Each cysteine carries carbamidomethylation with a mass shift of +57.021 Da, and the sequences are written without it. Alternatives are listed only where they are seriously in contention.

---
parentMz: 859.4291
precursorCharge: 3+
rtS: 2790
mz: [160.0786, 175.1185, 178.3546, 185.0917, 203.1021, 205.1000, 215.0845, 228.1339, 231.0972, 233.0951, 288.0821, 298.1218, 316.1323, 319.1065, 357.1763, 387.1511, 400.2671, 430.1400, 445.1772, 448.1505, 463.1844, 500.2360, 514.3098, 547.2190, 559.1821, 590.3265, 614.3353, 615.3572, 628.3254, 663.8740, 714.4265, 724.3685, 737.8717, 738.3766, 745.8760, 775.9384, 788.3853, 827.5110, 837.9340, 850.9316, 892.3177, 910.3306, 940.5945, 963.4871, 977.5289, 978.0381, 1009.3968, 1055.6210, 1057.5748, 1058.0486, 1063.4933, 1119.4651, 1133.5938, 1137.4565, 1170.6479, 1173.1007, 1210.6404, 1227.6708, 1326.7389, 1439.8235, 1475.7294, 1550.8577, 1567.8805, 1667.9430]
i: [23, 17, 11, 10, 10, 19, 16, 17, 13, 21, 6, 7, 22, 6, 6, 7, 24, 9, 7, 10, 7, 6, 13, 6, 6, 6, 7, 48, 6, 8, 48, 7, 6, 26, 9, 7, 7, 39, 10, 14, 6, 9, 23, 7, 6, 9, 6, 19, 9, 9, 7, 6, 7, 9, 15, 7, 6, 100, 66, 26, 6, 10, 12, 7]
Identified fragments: 175.12 y1 +R, 400.27 y3 +PK, 514.31 y4 +N, 615.36 y5 +T, 714.43 y6 +V, 827.51 y7 +L, 940.59 y8 +L, 1055.62 y9 +D, 1170.65 y10 +D, 1227.67 y11 +G, 614.34 y11 2+, 1326.74 y12 +V, 663.87 y12 2+, 1439.82 y13 +I, 1567.88 y14 +Q, 977.53 y18 2+, 233.10 b2 +MT, 463.18 b4 +TE, 910.33 b8, 1009.40 b9 +V, 1137.46 b10 +Q, 1210.64 y11-NH3, 1550.86 y14-NH3, 775.94 y14-NH3 2+, 215.08 b2-H2O, 316.13 b3-H2O, 445.18 b4-H2O, 892.32 b8-H2O, 205.10 a2, 185.09 int. TT-H2O, 203.10 int. TT, 228.13 int. VQ, 231.10 int. TE, 288.08 int. GDD, 319.11 int. CGT, 357.18 int. EVQ, 387.15 int. VGDD, 448.15 int. TECG, 978.04 y18 2+ iso1
Rank 1: MTTECGTEVQIVGDDLLVTNPKR
Match confidence: 99%
Close rivals: none close
PTMs: only the fixed ones
Formula: C107H182N30O39S2
Monoisotopic mass: 2575.2622 Da
Precursor mass error: +1.3 ppm
Matched intensity: 76%
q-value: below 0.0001
Precursor neutral mass: 2575.265 Da
Order not shown by the fragments: M1-T2, T3-E4, G6-E8, P21-K22

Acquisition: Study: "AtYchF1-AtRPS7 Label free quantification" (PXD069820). Taxonomy: Arabidopsis thaliana. Sample conditions: material: whole seedlings; time: 11 days old. Protease for the digest: trypsin. The mass spectrometer used was Orbitrap Fusion Lumos, with HCD as the fragmentation method.